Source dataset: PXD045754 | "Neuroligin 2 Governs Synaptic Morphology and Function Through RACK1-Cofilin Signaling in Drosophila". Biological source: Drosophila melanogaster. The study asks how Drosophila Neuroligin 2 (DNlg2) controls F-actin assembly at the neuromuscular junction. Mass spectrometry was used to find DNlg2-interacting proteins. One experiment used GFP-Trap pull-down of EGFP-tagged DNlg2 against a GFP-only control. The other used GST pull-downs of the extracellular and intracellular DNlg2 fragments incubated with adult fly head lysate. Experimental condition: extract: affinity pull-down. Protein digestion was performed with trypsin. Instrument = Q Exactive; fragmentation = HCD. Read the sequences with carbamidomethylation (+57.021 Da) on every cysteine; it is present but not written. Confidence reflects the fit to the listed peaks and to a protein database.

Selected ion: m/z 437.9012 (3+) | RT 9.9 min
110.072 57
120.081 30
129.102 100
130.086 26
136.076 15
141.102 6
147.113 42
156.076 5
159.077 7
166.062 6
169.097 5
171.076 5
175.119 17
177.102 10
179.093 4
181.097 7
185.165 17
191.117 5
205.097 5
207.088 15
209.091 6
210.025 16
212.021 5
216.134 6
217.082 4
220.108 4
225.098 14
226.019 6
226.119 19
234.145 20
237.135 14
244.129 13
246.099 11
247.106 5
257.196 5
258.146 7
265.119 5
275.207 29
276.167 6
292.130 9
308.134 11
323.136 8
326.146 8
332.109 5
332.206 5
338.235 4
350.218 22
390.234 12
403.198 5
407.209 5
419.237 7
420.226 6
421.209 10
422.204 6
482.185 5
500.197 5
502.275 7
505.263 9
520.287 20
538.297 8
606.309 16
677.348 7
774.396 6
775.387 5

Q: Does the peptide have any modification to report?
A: Nope.

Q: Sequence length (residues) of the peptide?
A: Residue count: 12.

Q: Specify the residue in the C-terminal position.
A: Lysine, symbol K.

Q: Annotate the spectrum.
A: 110.072 is immonium H | 129.102 is y1-H2O | 130.086 is y1-NH3 | 147.113 is y1 | 185.165 is a2 | 244.129 is y4-H2O++ | 257.196 is y2-H2O | 275.207 is y2 | 308.134 is internal HST-H2O | 326.146 is internal HST | 332.109 is internal TDD | 332.206 is b3-H2O | 350.218 is b3 | 390.234 is y3 | 419.237 is b4-H2O | 500.197 is internal PATDD | 505.263 is y4 | 520.287 is b5-H2O | 538.297 is b5 | 606.309 is y5 | 677.348 is y6 | 774.396 is y7

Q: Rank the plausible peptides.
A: IVHSTPATDDKK (prob. 99%)

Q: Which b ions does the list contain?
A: b3 and b5.